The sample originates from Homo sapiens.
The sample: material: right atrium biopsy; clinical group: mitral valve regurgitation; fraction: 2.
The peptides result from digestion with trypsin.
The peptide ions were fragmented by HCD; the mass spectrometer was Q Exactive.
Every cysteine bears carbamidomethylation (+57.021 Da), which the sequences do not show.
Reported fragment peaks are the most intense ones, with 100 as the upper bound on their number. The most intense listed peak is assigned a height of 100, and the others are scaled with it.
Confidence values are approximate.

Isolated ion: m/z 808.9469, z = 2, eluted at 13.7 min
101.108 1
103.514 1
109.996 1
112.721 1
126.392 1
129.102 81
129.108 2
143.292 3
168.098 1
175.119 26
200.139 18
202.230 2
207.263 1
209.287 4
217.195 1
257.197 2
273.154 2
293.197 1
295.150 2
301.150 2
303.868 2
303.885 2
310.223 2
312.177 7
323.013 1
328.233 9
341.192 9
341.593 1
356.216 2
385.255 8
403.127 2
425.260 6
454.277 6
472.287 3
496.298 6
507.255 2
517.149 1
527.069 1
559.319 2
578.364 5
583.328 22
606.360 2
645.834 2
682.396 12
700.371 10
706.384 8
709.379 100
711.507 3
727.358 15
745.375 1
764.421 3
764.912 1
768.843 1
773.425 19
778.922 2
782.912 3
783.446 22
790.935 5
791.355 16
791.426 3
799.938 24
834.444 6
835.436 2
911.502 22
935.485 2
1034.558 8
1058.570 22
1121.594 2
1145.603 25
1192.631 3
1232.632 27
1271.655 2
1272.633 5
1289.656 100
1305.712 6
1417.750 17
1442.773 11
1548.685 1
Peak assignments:
  709.38 y13²⁺
  1289.66 y12
  1232.63 y11
  175.12 y1
  1145.60 y10
  799.94 prec-H2O²⁺
  583.33 y5
  783.45 y7
  1058.57 y9
  911.50 y8
  773.43 y14²⁺
  200.14 b2
  1417.75 y13
  682.40 y6
  1442.77 b14
  700.37 y13-H2O²⁺
  328.23 b3
  706.38 b7
  1034.56 b10
  385.26 b4
  312.18 y2
  1305.71 b13
  454.28 b5-H2O
  425.26 y3
  496.30 y4
  834.44 b8
  1272.63 y12-NH3
  1192.63 b12
  764.42 y14-H2O²⁺
  472.29 b5
  1271.66 y12-H2O
  257.20 int(KK)
  559.32 b6
  310.22 b3-H2O
  1121.59 b11
  273.15 int(KGS)
  295.15 y2-NH3
  935.49 b9
  764.91 y14-NH3²⁺
  101.11 immonium K
Likeliest peptide: AKKGSSFQTVSALHR
Chance of being right: 0.99
Molecular formula: C70H117N23O21; Bond coverage: 14 of 14; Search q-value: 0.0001; Source protein: Myosin-7 (MYH7, P12883); Species: Homo sapiens; Order taken from the database: none